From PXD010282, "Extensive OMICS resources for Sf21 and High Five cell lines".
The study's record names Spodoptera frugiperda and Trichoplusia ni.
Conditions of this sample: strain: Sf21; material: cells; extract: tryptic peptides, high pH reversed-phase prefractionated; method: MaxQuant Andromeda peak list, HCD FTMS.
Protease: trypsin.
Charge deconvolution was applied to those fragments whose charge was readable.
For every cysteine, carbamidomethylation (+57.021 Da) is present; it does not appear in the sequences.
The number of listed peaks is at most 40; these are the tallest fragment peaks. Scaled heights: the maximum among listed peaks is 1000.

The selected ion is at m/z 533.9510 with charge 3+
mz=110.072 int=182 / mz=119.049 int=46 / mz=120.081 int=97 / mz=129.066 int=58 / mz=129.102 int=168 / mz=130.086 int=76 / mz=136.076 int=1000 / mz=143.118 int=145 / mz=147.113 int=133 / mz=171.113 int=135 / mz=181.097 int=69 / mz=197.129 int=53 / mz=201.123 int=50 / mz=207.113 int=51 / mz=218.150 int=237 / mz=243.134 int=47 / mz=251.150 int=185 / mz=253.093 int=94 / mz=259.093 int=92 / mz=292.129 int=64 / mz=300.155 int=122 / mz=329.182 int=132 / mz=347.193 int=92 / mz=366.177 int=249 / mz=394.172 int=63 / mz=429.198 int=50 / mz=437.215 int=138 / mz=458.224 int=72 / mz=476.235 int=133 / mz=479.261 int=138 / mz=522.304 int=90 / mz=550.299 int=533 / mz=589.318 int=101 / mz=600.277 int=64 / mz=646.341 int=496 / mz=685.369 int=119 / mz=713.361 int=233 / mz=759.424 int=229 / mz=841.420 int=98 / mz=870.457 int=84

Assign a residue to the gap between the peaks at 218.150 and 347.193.
For a gap of 129.043, the match is glutamate (E), with residue mass 129.043.

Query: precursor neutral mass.
1598.831 Da, the result of (m/z minus 1.00728) times 3.

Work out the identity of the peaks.
147.11 y1, 218.15 y2, 347.19 y3, 476.24 y4, 589.32 y5, 646.34 y6, 759.42 y7, 251.15 b2, 366.18 b3, 479.26 b4, 550.30 b5, 713.36 b6, 841.42 b7, 129.10 y1-H2O, 130.09 y1-NH3, 201.12 y2-NH3, 329.18 y3-H2O, 458.22 y4-H2O, 870.46 y8-NH3, 522.30 a5, 685.37 a6, 143.12 LG-CO internal, 171.11 LG internal, 243.13 LE internal, 253.09 HD internal, 259.09 EE internal, 292.13 YQ internal, 300.16 DLA internal, 429.20 GLEE internal, 437.22 HDLA internal, 110.07 imm H, 136.08 imm Y

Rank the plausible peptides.
LHDLAYQLGLEEAK - firm